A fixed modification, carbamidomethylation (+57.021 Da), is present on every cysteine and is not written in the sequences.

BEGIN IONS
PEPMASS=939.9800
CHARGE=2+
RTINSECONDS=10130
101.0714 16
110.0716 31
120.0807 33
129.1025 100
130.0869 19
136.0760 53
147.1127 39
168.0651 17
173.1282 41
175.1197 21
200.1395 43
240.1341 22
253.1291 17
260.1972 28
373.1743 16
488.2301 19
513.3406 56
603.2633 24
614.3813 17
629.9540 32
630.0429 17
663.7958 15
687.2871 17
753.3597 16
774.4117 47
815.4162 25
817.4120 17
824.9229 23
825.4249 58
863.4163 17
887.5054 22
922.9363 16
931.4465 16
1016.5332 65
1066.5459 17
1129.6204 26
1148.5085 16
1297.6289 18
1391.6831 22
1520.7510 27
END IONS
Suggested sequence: TEKEDFIELCTPGVIK - 0.99
Mods: only the fixed ones
Formula: C83H135N19O28S
Monoisotopic mass: 1877.9445 Da
Share of listed intensity explained: 51%
Bonds covered: 12 of 15
Protein: Glucocorticoid receptor (NR3C1, P04150)
Location: 278-293
Observed mass: 1877.945 Da
Annotation: y1-H2O = 129.10; y9 = 1016.53; y5 = 513.34; y7 = 774.41; y1 = 147.11; imm(F) = 120.08; y2 = 260.20; y13 = 1520.75; y10 = 1129.62; b5 = 603.26; y14^2 = 824.92; y8 = 887.51; b4 = 488.23; y1-NH3 = 130.09; y6 = 614.38; b7 = 863.42; precursor-NH3^2 = 931.45

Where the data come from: The sample was prepared from Homo sapiens. Experimental condition: material: formalin-fixed paraffin-embedded tumor tissue; clinical group: diffuse large B-cell lymphoma; mixed: patient tumor and super-SILAC cell line standard; extract: tryptic peptides, strong anion exchange fractionation. Cleaved with trypsin. Fragmentation = HCD.